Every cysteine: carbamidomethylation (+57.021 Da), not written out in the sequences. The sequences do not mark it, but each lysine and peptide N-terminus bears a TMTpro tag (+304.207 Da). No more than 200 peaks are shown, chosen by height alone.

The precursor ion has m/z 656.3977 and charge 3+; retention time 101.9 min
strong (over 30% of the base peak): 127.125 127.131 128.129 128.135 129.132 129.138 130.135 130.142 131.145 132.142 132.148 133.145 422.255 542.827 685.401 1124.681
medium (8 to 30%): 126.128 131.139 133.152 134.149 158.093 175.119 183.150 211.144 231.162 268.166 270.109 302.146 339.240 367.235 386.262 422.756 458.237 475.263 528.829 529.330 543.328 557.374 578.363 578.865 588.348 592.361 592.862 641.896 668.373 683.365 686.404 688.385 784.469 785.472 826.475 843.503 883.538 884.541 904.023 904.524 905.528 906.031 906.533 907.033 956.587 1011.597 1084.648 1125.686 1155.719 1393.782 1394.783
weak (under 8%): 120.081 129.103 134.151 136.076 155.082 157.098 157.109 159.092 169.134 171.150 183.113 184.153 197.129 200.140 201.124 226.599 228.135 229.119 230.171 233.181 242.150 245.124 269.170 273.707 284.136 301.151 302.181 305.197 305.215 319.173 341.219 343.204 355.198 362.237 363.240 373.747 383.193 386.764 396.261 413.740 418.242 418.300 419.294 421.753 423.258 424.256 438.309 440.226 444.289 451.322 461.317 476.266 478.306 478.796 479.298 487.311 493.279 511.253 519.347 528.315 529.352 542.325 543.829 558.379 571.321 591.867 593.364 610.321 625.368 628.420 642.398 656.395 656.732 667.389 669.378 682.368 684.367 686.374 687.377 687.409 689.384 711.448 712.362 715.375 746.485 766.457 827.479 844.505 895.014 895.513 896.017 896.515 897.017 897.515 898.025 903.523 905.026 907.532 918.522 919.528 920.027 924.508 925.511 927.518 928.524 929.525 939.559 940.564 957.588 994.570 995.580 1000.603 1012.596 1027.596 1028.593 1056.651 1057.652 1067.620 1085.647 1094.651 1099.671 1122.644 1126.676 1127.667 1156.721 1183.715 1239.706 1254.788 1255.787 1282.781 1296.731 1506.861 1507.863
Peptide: RLPGDIQVVPIGVGSR
Chance of being right: 99%
Modifications: only the fixed ones | Formula: C81[13C]7H152N24[15N]2O24 | Share of listed intensity explained: 81% | Backbone bonds with an ion: 14 of 15 | Neutral mass: 1966.171 Da | Order not fixed by the main ion series: G14-S15
Fragment matches: reporter = 126.128; reporter = 127.125; reporter = 127.131; reporter = 128.129; reporter = 128.135; internal-GV-28 = 129.103; reporter = 129.132; reporter = 129.138; reporter = 130.135; reporter = 130.142; reporter = 131.139; reporter = 131.145; reporter = 132.142; reporter = 132.148; reporter = 133.145; reporter = 133.152; reporter = 134.149; reporter = 134.151; internal-PG = 155.082; internal-GV = 157.098; y1-18 = 157.109; y1-17 = 158.093; internal-VP-28 = 169.134; y1 = 175.119; internal-LP-28 = 183.150; internal-LP-28 isotope = 184.153; internal-VP = 197.129; internal-QV-28 = 200.140; internal-DI-28 = 201.124; internal-LP = 211.144; internal-QV = 228.135; internal-DI = 229.119; b1(2+) = 231.162; internal-IQ = 242.150; y2-17 = 245.124; internal-LPG = 268.166; internal-LPG isotope = 269.170; internal-PGD = 270.109; internal-GVGS = 301.151; y3-17 = 302.146; intact tag = 305.215; y3 = 319.173; internal-IQV = 341.219; y7(2+) = 343.204; internal-VPIG = 367.235; internal-LPGD = 383.193; b5-17(2+) = 413.740; y4 = 418.242; b5(2+) = 422.255; b5(2+) isotope = 422.756; b5(2+) 2nd isotope = 423.258; internal-QVVP = 424.256; y5-17 = 458.237; b1 = 461.317; y5 = 475.263; y5 isotope = 476.266; b6(2+) = 478.796; b6(2+) isotope = 479.298; internal-PGDIQ = 511.253; b7(2+) = 542.827; b7(2+) isotope = 543.328; b7(2+) 2nd isotope = 543.829; b2-17 = 557.374; b2-17 isotope = 558.379; y6-17 = 571.321; y6 = 588.348; b8(2+) = 592.361; b8(2+) isotope = 592.862; b8(2+) 2nd isotope = 593.364; internal-PGDIQV = 610.321; b9(2+) = 641.896; b9(2+) isotope = 642.398; p(3+) = 656.395; p(3+) isotope = 656.732; y7-18 = 667.389; y7-17 = 668.373; y7-17 isotope = 669.378; y7 = 685.401; y7 isotope = 686.404; y7 2nd isotope = 687.409; y14-18(2+) = 688.385; b4-17 = 711.448; y8-18 = 766.457; y8 = 784.469; y8 isotope = 785.472; b5-17 = 826.475; b5-17 isotope = 827.479; b5 = 843.503; b5 isotope = 844.505; y9 = 883.538; y9 isotope = 884.541; b6-17 = 939.559; b6-17 isotope = 940.564; b6 = 956.587; b6 isotope = 957.588; y10-17 = 994.570; y10-17 isotope = 995.580; y10 = 1011.597; y10 isotope = 1012.596; a7 = 1056.651; a7 isotope = 1057.652; b7-17 = 1067.620; b7 = 1084.648; b7 isotope = 1085.647; y11 = 1124.681; y11 isotope = 1125.686; a8 = 1155.719; a8 isotope = 1156.721; b8 = 1183.715; y12 = 1239.706; a9 = 1254.788; a9 isotope = 1255.787; b9 = 1282.781; y13 = 1296.731; y14 = 1393.782; y14 isotope = 1394.783; y15 = 1506.861; y15 isotope = 1507.863

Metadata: The sample derives from Rattus norvegicus. Sample conditions: material: whole brain. Peptides were produced with trypsin as the protease. Mass spectrometer Orbitrap Fusion, fragmentation HCD.